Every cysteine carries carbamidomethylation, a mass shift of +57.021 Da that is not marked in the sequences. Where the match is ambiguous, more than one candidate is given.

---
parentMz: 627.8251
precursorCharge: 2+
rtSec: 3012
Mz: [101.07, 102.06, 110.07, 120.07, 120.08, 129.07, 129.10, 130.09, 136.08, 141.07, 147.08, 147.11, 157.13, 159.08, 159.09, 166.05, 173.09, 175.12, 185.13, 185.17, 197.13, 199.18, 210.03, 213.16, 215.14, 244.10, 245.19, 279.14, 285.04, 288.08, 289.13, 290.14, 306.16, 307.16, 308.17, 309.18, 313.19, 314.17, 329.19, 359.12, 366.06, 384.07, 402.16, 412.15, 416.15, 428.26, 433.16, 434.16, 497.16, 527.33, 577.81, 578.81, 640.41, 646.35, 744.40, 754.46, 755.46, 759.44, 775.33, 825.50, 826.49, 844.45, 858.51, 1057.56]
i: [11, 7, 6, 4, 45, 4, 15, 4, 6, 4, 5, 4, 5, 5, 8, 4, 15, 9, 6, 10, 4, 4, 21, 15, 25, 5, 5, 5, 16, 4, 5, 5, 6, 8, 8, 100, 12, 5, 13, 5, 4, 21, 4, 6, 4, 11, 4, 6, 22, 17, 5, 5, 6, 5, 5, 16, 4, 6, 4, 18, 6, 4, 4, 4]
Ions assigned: 173.09: y2 +PG; 329.19: y3 +R; 428.26: y4 +V; 527.33: y5 +V; 640.41: y6 +L; 754.46: y7 +N; 825.50: y8 +A; 129.07: b2 +AG; 244.10: b3 +D; 359.12: b4 +D; 412.15: b5-H2O; 101.07: a2
Call: AGDDAANLVVRPG
Probability correct: 0.99
Other possibilities: none
PTMs: none; Formula: C52H87N17O19; Precursor error: -0.6 ppm; Explained intensity: 20%; Bonds covered: 10 of 12; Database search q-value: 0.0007; Protein: Molybdopterin biosynthesis protein CNX1 (Mp_6g16140, A0AAF6BSL3); Protein positions: 90-102; Species: Marchantia polymorpha; Precursor neutral mass: 1253.636 Da; Specificity: one end was not made by the enzyme; Residues the ladder does not order: A1-G2, P12-G13

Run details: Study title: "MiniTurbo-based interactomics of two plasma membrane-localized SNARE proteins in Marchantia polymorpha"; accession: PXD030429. organism=Marchantia polymorpha. Digested with trypsin. Spectra from Q Exactive, fragmentation method HCD.